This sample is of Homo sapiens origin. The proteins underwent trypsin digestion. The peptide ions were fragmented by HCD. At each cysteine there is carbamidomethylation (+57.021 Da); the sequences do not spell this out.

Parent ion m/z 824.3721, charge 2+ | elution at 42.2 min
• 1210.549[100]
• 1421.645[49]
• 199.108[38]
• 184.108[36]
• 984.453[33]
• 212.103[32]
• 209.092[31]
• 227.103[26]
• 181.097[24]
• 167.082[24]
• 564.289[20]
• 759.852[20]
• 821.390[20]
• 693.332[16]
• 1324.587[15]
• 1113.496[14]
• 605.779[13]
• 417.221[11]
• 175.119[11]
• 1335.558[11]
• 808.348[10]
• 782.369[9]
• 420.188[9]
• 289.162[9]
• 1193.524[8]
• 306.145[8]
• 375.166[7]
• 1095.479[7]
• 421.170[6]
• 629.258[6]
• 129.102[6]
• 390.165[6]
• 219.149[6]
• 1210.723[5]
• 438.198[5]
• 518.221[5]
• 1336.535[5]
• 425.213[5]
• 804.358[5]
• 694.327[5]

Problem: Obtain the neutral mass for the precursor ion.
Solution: With 1.00728 as the proton mass, (m/z − 1.00728) × 2 = 1646.730 Da.

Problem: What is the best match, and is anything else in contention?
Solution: {"EPPNPEYQEFQNR": "almost certain, 99%"}

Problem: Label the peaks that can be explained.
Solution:
175.119  y1
289.162  y2
417.221  y3
564.289  y4
693.332  y5
821.390  y6
984.453  y7
1113.496  y8
1210.549  y9
605.779  y9^2+
1324.587  y10
1421.645  y11
759.852  y12^2+
227.103  b2
438.198  b4
804.358  y6-NH3
1095.479  y8-H2O
1193.524  y9-NH3
209.092  b2-H2O
306.145  b3-H2O
420.188  b4-H2O
421.170  b4-NH3
518.221  b5-NH3
199.108  a2
184.108  internal PN-CO
212.103  internal PN
390.165  internal PEY

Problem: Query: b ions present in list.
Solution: b2 and b4.